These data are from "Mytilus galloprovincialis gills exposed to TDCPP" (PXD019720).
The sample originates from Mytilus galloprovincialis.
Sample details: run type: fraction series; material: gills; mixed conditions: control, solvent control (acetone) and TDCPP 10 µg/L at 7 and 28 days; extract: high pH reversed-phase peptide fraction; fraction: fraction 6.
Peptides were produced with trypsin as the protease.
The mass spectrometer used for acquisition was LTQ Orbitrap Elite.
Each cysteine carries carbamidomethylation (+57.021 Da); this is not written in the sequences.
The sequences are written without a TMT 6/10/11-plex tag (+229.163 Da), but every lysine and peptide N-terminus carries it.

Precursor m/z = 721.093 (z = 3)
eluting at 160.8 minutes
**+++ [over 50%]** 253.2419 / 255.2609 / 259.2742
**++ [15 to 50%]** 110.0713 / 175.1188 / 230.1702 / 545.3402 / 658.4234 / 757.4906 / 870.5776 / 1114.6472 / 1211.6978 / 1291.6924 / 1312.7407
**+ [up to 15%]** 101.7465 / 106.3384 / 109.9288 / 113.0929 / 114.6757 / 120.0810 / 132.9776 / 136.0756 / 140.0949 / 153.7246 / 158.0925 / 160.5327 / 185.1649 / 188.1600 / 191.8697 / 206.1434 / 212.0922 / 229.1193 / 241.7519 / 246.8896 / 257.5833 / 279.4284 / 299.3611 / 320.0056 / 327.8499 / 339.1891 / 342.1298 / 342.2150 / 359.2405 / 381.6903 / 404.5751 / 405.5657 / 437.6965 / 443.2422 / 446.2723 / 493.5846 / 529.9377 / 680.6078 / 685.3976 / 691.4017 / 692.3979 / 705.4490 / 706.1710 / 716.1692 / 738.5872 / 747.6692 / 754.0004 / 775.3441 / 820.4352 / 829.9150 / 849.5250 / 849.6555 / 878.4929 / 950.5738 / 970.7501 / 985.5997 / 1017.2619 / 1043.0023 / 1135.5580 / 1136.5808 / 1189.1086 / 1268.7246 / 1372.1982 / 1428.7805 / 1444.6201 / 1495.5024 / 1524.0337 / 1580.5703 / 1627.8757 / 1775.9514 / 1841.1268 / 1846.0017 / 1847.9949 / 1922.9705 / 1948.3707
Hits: {"FKDTPEDIVIVSALR": 0.99}
Modifications: only the fixed ones; Chemical formula: C93[13C]8H167N21[15N]2O28; Monoisotopic mass: 2160.2560 Da; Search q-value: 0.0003; Order not fixed by the main ion series: F1-D3, A13-L14
Peaks accounted for: 120.0810 [imm F], 158.0925 [y1-NH3], 175.1188 [y1], 230.1702 [intact tag], 342.1298 [int PED], 342.2150 [y3-NH3], 359.2405 [y3], 446.2723 [y4], 545.3402 [y5], 658.4234 [y6], 757.4906 [y7], 849.5250 [b3], 870.5776 [y8], 950.5738 [b4], 985.5997 [y9], 1114.6472 [y10], 1211.6978 [y11], 1291.6924 [b7], 1312.7407 [y12]